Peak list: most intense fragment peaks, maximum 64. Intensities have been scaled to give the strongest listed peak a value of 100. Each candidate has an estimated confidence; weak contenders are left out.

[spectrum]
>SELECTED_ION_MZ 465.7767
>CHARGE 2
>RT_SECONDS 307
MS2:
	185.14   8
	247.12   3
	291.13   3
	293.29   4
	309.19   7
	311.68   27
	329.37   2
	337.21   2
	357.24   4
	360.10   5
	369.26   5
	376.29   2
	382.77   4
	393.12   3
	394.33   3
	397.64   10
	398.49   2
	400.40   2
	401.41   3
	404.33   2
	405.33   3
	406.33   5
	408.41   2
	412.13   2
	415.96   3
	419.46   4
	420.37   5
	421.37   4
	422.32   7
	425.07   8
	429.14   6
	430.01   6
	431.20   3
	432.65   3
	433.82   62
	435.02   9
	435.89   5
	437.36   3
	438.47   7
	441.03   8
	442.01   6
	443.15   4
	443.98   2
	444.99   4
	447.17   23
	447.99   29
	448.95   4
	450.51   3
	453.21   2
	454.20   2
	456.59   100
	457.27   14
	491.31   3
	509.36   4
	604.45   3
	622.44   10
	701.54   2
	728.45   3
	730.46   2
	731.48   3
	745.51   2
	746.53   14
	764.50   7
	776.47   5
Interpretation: K(+8)GDLASR(+10)R(+10)
Reliability: 99%
Also possible: none found
Modified residues: a heavy SILAC label on K1, a heavy SILAC label on R7 and a heavy SILAC label on R8 | Precursor error: -1.3 ppm | Matched intensity: 42% | Bond coverage: 5 of 7 | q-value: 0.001 | Taxon: Staphylococcus aureus | Observed mass: 929.539 Da | Residues the ladder does not order: G2-D3, S6-R7
Interpreted peaks: y1 at 185.14, b3 at 309.19, y5++ at 311.68, y7++ at 397.64, b4-H2O at 404.33, b4-NH3 at 405.33, b4 at 422.32, y3 at 438.47, precursor-H2O++ at 456.59, y4-H2O at 491.31, y4 at 509.36, y5-H2O at 604.45, y5 at 622.44, b7-H2O at 728.45, b7 at 746.53, y7-H2O at 776.47

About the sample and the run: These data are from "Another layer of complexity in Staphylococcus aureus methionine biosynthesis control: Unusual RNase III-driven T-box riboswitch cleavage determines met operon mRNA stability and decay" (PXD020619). The sample analysed here came from Staphylococcus aureus subsp. aureus str. Newman. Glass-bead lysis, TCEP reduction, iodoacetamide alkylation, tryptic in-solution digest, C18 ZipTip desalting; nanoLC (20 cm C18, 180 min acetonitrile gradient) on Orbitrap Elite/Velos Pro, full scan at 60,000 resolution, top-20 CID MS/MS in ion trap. Proteins were cut into peptides with trypsin. The fragmentation method was CID. Fragments were measured at unit resolution, so match them within 0.5 m/z.